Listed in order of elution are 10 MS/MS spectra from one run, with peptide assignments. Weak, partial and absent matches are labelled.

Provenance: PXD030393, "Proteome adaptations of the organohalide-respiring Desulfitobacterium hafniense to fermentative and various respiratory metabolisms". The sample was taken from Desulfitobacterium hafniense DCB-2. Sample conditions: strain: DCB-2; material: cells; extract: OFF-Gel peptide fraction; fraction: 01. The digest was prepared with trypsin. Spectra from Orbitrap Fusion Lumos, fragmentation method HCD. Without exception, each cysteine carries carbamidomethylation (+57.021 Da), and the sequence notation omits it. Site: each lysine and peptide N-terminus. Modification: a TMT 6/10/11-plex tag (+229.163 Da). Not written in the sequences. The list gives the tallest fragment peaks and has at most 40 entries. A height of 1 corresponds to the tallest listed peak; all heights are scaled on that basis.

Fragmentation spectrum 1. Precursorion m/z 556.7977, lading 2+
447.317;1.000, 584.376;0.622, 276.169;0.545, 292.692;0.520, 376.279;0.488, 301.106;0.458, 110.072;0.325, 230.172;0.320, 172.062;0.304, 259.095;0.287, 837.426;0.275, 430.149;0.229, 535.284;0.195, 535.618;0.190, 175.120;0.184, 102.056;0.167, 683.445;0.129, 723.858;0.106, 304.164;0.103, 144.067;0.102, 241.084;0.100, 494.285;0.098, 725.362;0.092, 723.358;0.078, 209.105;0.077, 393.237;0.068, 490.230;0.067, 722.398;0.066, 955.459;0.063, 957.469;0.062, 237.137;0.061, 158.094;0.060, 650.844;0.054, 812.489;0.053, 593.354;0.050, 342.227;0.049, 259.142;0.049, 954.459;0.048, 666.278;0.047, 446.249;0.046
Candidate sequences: {"YTVEDTR": "near certain, 99%"}
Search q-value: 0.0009 | Species: Desulfitobacterium hafniense | Precursor neutral mass: 1111.581 Da | Order taken from the database: none
Labelled peaks: 102.056 is E immonium, 158.094 is y(1)-NH3, 175.120 is y(1), 230.172 is intact tag, 259.142 is y(2)-NH3, 276.169 is y(2), 393.237 is b(1), 494.285 is b(2), 593.354 is b(3), 722.398 is b(4), 837.426 is b(5)

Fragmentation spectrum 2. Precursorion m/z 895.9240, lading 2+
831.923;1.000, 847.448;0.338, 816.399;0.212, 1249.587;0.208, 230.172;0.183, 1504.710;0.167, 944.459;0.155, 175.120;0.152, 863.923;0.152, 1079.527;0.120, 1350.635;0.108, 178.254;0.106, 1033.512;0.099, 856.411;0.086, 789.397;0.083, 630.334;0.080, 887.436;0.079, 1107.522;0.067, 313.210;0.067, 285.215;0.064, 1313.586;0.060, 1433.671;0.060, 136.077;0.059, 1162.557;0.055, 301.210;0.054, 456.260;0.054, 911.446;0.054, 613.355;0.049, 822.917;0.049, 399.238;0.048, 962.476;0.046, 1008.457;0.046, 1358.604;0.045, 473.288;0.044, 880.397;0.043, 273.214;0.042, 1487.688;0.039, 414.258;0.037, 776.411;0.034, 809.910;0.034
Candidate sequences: {"M(+15.99)TSEADAGFM(+31.99)QAVR": "toss-up, 40%", "anything else": "toss-up, 60%"}
Precursor neutral mass: 1789.833 Da
Labelled peaks: 175.120 is y(1), 230.172 is intact tag, 414.258 is b(2)-CH4SO, 456.260 is y(4)-NH3, 473.288 is y(4), 630.334 is b(4)-CH4SO, 816.399 is b(6)-CH4SO, 863.923 is parent-CH4SO++, 880.397 is b(6), 887.436 is b(7)-CH4SO, 911.446 is y(8), 944.459 is b(8)-CH4SO, 1008.457 is b(8), 1313.586 is y(12)

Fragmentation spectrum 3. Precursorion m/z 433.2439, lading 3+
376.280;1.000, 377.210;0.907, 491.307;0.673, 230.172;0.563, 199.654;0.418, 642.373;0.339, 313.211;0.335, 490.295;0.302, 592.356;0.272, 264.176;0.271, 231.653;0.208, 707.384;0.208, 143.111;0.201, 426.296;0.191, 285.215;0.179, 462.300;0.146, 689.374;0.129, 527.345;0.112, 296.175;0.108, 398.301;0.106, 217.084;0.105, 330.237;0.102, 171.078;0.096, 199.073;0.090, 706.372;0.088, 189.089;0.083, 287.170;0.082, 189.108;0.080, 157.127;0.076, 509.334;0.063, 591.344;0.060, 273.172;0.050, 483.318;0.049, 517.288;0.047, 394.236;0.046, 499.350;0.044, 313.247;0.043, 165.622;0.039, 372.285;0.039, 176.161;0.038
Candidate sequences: {"M(+15.99)ITDTDK": "near certain, 99%"}
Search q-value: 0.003 | Species: Desulfitobacterium hafniense | Precursor neutral mass: 1296.710 Da | Order taken from the database: none
Labelled peaks: 189.089 is internal TD-CO, 199.073 is internal TD-H2O, 217.084 is internal TD, 230.172 is intact tag, 376.280 is y(1), 377.210 is b(1), 426.296 is b(2)-CH4SO, 462.300 is a(2), 490.295 is b(2), 491.307 is y(2), 527.345 is b(3)-CH4SO, 591.344 is b(3), 592.356 is y(3), 642.373 is b(4)-CH4SO, 689.374 is y(4)-H2O, 706.372 is b(4), 707.384 is y(4)

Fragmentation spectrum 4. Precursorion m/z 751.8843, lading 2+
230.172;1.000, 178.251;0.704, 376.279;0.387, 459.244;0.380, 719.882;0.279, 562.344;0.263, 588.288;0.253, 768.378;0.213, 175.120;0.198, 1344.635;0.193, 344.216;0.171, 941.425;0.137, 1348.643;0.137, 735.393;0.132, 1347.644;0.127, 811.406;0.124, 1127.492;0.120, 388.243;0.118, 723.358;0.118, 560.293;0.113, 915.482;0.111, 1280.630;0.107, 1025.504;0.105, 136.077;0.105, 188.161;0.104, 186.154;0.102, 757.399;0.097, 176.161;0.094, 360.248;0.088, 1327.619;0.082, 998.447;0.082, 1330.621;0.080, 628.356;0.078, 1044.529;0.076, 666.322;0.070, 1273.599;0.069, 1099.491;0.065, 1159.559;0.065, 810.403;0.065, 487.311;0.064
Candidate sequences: {"NDEYW(+3.99)GEK": "very likely, 90%"}
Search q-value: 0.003 | Species: Desulfitobacterium hafniense | Precursor neutral mass: 1501.754 Da | Order taken from the database: Y4-W5
Labelled peaks: 136.077 is Y immonium, 230.172 is intact tag, 344.216 is b(1), 376.279 is y(1), 459.244 is b(2), 487.311 is y(2)-H2O, 560.293 is a(3), 562.344 is y(3), 588.288 is b(3), 735.393 is y(4)-NH3, 915.482 is y(5), 941.425 is b(5), 998.447 is b(6), 1044.529 is y(6), 1099.491 is a(7), 1127.492 is b(7), 1159.559 is y(7)

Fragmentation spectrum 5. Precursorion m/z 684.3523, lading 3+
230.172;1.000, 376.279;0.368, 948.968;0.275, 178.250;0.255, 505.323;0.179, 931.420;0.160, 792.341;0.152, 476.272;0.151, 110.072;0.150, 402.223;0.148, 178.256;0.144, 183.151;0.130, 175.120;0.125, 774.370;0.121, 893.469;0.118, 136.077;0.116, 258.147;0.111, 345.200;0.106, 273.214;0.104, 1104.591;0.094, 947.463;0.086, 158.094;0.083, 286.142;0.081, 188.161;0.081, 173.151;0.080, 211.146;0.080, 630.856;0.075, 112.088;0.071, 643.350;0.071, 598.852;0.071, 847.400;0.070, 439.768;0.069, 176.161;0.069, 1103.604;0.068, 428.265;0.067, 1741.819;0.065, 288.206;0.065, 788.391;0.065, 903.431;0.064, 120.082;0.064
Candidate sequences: {"GDGW(+31.99)DRPILCDEK": "very likely, 85%", "anything else": "long shot, 15%"}
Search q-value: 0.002 | Species: Desulfitobacterium hafniense | Precursor neutral mass: 2050.035 Da | Order taken from the database: G1-D2, G3-D5, P7-I8, L9-D11
Labelled peaks: 112.088 is R-NH3 immonium, 230.172 is intact tag, 376.279 is y(1), 402.223 is b(2), 505.323 is y(2), 788.391 is y(10)-NH3++, 792.341 is b(5), 893.469 is y(5), 931.420 is b(6)-NH3, 1103.604 is y(7)

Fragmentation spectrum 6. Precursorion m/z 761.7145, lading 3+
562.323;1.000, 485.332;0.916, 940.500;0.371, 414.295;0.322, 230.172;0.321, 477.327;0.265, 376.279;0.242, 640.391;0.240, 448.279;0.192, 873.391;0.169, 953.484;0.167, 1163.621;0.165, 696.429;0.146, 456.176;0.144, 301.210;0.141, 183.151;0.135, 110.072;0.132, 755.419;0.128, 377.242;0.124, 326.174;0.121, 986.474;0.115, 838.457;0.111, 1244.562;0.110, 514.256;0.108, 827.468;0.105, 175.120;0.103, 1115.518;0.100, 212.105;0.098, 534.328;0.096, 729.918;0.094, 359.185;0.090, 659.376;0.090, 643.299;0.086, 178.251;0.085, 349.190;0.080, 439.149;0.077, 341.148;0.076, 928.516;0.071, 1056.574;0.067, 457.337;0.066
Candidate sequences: {"ALAPNEDVEELTEEHW(+15.99)R": "toss-up, 55%", "ALAPNEDVEELTEEH(+15.99)WR": "long shot, 20%", "anything else": "long shot, 25%"}
Precursor neutral mass: 2282.122 Da
Labelled peaks, assuming the first: 110.072 is H immonium, 175.120 is y(1), 230.172 is intact tag, 301.210 is b(1), 341.148 is internal PNE, 359.185 is y(2)-H2O, 414.295 is b(2), 456.176 is internal PNED, 457.337 is a(3), 485.332 is b(3), 514.256 is y(3), 643.299 is y(4), 696.429 is b(5), 873.391 is y(6), 940.500 is b(7), 986.474 is y(7), 1115.518 is y(8), 1244.562 is y(9)

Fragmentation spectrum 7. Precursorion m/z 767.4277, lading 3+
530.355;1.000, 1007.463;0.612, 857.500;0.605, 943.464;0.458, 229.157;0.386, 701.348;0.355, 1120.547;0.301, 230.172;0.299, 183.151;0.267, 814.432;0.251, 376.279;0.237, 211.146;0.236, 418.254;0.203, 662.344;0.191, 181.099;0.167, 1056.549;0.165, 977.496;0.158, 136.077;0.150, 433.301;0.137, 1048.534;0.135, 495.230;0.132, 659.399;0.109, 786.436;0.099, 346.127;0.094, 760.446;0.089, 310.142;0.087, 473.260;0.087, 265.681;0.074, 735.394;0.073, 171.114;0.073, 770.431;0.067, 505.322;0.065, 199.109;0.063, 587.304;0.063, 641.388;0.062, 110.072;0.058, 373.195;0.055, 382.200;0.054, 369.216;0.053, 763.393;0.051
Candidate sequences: {"TSPM(+15.99)TEDLPLLPTEPGK": "likely, 80%", "TSP(+15.99)MTEDLPLLPTEPGK": "long shot, 15%"}
Species: Desulfitobacterium hafniense | Precursor neutral mass: 2299.261 Da
Labelled peaks, assuming the first: 171.114 is internal PT-CO, 181.099 is internal PT-H2O, 183.151 is internal LP-CO, 199.109 is internal PT, 211.146 is internal LP, 230.172 is intact tag, 265.681 is y(3)++, 346.127 is internal TED, 376.279 is y(1), 418.254 is b(2), 433.301 is y(2), 530.355 is y(3), 641.388 is y(4)-H2O, 659.399 is y(4), 662.344 is b(4), 735.394 is a(5), 760.446 is y(5), 763.393 is b(5), 857.500 is y(6), 943.464 is b(7)-CH4SO, 1007.463 is b(7), 1056.549 is b(8)-CH4SO, 1120.547 is b(8)

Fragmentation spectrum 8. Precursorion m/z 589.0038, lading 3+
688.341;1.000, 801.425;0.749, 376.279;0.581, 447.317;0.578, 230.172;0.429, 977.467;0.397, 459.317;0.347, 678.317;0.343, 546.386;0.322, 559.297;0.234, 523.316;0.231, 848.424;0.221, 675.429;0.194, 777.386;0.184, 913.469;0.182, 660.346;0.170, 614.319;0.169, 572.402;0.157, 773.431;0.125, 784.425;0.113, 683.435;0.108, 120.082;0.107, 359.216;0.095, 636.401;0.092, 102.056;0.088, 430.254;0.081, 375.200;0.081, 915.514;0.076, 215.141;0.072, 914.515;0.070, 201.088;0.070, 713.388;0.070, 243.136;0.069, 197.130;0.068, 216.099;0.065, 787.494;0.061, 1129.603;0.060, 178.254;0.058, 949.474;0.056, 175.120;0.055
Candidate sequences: {"WM(+15.99)DVAEIEVAK": "likely, 80%", "W(+15.99)MDVAEIEVAK": "long shot, 10%"}
Species: Desulfitobacterium hafniense | Precursor neutral mass: 1763.990 Da
Labelled peaks, assuming the first: 102.056 is E immonium, 230.172 is intact tag, 376.279 is y(1), 447.317 is y(2), 546.386 is y(3), 614.319 is b(3)-CH4SO, 675.429 is y(4), 678.317 is b(3), 713.388 is b(4)-CH4SO, 777.386 is b(4), 784.425 is b(5)-CH4SO, 848.424 is b(5), 913.469 is b(6)-CH4SO, 949.474 is a(6), 977.467 is b(6)

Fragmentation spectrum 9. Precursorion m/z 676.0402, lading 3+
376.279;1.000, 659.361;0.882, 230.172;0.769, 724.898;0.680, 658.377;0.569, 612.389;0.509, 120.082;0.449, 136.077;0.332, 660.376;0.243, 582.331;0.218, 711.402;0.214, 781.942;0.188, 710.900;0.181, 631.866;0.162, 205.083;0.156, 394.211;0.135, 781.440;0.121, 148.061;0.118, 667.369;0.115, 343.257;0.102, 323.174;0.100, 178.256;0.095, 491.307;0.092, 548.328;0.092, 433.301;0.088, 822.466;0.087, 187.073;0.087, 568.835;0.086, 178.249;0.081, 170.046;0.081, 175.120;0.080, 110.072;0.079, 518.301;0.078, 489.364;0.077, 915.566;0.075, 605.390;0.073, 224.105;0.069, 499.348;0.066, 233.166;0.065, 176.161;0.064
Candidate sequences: {"W(+3.99)KEEQVGELFIGE": "very likely, 85%", "anything else": "long shot, 15%"}
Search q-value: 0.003 | Species: Desulfitobacterium hafniense | Precursor neutral mass: 2025.099 Da | Order taken from the database: W1-E4, F10-I11
Labelled peaks: 120.082 is F immonium, 148.061 is y(1), 187.073 is y(2)-H2O, 205.083 is y(2), 230.172 is intact tag, 518.301 is b(4)++, 582.331 is b(5)++, 631.866 is b(6)++, 660.376 is b(7)++, 724.898 is b(8)++, 781.440 is b(9)++, 781.942 is b(9)++ isotope

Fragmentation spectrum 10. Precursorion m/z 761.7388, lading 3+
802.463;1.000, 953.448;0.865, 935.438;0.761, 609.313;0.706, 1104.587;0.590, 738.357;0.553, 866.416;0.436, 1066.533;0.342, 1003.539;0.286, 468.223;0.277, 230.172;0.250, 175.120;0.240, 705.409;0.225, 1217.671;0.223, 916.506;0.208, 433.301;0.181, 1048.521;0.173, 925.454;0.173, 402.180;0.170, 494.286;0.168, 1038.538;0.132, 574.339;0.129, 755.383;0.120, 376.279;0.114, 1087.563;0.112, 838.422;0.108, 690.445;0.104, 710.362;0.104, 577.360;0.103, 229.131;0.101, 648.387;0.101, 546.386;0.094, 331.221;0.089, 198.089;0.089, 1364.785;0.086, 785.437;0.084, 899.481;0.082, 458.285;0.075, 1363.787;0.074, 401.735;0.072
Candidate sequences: {"TYDEQSLITSNPGGW(+3.99)LLR": "very likely, 85%", "anything else": "long shot, 15%"}
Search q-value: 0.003 | Species: Desulfitobacterium hafniense | Precursor neutral mass: 2282.195 Da | Order taken from the database: G14-L17
Labelled peaks: 175.120 is y(1), 230.172 is intact tag, 331.221 is b(1), 401.735 is y(7)++, 402.180 is internal PGGW(+3.99), 494.286 is b(2), 574.339 is y(4)-NH3, 609.313 is b(3), 648.387 is y(5), 705.409 is y(6), 710.362 is a(4), 738.357 is b(4), 785.437 is y(7)-NH3, 802.463 is y(7), 838.422 is a(5), 866.416 is b(5), 899.481 is y(8)-NH3, 916.506 is y(8), 925.454 is a(6), 935.438 is b(6)-H2O, 953.448 is b(6), 1003.539 is y(9), 1038.538 is a(7), 1048.521 is b(7)-H2O, 1066.533 is b(7), 1087.563 is y(10)-NH3, 1104.587 is y(10), 1217.671 is y(11)